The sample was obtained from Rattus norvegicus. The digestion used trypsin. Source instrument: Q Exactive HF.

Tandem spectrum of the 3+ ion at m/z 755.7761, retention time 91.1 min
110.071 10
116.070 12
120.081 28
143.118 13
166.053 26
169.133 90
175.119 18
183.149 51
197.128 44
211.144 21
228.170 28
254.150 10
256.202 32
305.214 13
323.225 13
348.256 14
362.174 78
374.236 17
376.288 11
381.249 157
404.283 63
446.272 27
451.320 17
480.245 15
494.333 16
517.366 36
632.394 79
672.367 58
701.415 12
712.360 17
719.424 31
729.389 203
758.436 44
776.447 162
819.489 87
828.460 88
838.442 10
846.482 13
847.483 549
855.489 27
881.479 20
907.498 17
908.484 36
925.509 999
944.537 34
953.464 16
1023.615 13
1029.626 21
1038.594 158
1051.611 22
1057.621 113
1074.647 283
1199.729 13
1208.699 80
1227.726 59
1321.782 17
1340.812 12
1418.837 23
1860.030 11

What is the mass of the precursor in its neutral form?
2264.306 Da, where the mass equals 3 times (m/z − 1.00728).

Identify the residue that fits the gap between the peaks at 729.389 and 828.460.
Delta = 99.071; match: valine (V) (residue mass 99.068).

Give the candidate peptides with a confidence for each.
#1 [TMTpro]-VLDSGAPIK[Acetyl]IPVGPETLGR - 0.90

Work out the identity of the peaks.
imm K(ac) 143.118
int PV-28 169.133
y(1) 175.119
int PI-28 183.149
int PV 197.128
int PI 211.144
int PVG 254.150
tag ion 305.214
a(1) 376.288
int PIK[Acetyl] 381.249
b(1) 404.283
y(4) 446.272
int PVGPE 480.245
int PIK[Acetyl]I 494.333
b(2) 517.366
b(3) 632.394
y(6) 672.367
b(4)-18 701.415
y(7)-17 712.360
b(4) 719.424
y(7) 729.389
b(5)-18 758.436
b(5) 776.447
a(6) 819.489
y(8) 828.460
b(6) 847.483
y(9)-18 907.498
y(9)-17 908.484
y(9) 925.509
b(7) 944.537
a(8) 1029.626
y(10) 1038.594
b(8) 1057.621
a(9) 1199.729
y(11) 1208.699
b(9) 1227.726
y(12) 1321.782
b(10) 1340.812
y(13) 1418.837

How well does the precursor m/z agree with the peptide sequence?
The theoretical m/z is 755.7761, which gives an error of 0.0 ppm.